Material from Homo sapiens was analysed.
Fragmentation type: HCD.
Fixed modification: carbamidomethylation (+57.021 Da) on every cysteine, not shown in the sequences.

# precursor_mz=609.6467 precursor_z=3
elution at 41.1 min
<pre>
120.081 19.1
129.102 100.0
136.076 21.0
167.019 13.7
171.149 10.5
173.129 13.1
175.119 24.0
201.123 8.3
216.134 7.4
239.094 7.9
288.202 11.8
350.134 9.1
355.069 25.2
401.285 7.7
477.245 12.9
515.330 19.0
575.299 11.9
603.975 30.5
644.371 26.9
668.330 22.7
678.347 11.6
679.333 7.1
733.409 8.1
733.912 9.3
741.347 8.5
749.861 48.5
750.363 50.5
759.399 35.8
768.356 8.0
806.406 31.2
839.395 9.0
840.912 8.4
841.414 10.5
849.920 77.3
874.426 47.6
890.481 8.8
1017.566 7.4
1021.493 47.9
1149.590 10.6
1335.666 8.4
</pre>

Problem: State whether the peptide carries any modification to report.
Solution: No modification to report.

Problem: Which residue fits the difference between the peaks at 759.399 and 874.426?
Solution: They sit 115.027 apart, and that matches aspartate (D) (residue mass 115.027).

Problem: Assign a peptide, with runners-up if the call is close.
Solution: KSIYGEKFDDENLIR
Estimated confidence: 0.99

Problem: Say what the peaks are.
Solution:
* 175.119 = y1 +R
* 288.202 = y2 +I
* 401.285 = y3 +L
* 515.330 = y4 +N
* 644.371 = y5 +E
* 759.399 = y6 +D
* 874.426 = y7 +D
* 1021.493 = y8 +F
* 1149.590 = y9 +K
* 575.299 = y9++
* 668.330 = y11++ +GE
* 749.861 = y12++ +Y
* 806.406 = y13++ +I
* 849.920 = y14++ +S
* 216.134 = b2 +KS
* 678.347 = b6
* 741.347 = y12-NH3++
* 840.912 = y14-H2O++
* 841.414 = y14-NH3++
* 603.975 = p-NH3+++
* 173.129 = int. SI-CO
* 201.123 = int. SI
* 350.134 = int. YGE
* 120.081 = F immonium
* 136.076 = Y immonium
* 750.363 = y12++ isotope

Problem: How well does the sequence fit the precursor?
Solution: From the calculated m/z, 609.6476, an error of -1.5 ppm follows.